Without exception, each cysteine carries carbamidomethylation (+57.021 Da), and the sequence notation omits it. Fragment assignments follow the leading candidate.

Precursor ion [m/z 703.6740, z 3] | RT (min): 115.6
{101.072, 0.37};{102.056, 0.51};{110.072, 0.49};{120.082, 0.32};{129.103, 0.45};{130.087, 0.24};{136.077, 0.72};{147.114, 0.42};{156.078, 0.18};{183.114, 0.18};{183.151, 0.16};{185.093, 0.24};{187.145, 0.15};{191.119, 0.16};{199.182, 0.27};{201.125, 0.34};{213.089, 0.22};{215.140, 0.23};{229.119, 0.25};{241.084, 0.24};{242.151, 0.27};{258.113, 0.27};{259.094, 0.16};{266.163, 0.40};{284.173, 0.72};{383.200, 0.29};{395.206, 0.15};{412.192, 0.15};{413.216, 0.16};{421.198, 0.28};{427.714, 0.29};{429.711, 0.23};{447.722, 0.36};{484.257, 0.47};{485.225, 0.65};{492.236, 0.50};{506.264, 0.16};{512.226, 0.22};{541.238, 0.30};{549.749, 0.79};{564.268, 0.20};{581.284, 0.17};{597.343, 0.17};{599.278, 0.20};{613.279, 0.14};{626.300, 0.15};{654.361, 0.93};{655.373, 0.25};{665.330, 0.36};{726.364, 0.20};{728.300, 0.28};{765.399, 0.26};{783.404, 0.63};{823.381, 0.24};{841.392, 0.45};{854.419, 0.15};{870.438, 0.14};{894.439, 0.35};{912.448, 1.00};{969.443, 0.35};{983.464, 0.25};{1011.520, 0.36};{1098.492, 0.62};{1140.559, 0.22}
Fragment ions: 147.114 is y1 +K; 284.173 is y2 +H; 413.216 is y3 +Q[Deamidated]; 484.257 is y4 +A; 597.343 is y5 +L; 654.361 is y6 +G; 783.404 is y7 +E; 912.448 is y8 +E; 1011.520 is y9 +V; 506.264 is y9++; 1140.559 is y10 +E; 665.330 is y18+++; 213.089 is b2 +DP; 728.300 is b7; 841.392 is b8 +L; 421.198 is b8++; 969.443 is b9 +Q; 485.225 is b9++; 1098.492 is b10 +E; 549.749 is b10++; 599.278 is b11++ +V; 129.103 is y1-H2O; 130.087 is y1-NH3; 266.163 is y2-H2O; 395.206 is y3-H2O; 765.399 is y7-H2O; 383.200 is y7-H2O++; 894.439 is y8-H2O; 447.722 is y8-H2O++; 626.300 is y11-NH3++; 823.381 is b8-H2O; 412.192 is b8-H2O++; 541.238 is b10-NH3++; 185.093 is a2; 187.145 is TL-CO internal; 201.125 is EV-CO internal; 215.140 is TL internal; 229.119 is EV internal; 241.084 is EE-H2O internal; 242.151 is LQ internal; 259.094 is EE internal; 512.226 is PGGHY internal; 613.279 is PGGHYT internal; 101.072 is imm. Q; 102.056 is imm. E; 110.072 is imm. H; 136.077 is imm. Y
Call: DPGGHYTLQEVEEGLAQ[Deamidated]HK
Confidence: confident, 99%
Runners-up: none
Matched intensity: 81%
Protein match: Alanine--glyoxylate aminotransferase (AGXT, P21549)
Protein positions: 129-147
Organism: Homo sapiens
Neutral mass: 2108.000 Da
Residues whose order the peaks leave open: G3-T7

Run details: Taxon: Homo sapiens. The sample: method: Q Exactive, LC-MS/MS. The proteins underwent trypsin digestion. These are HCD spectra.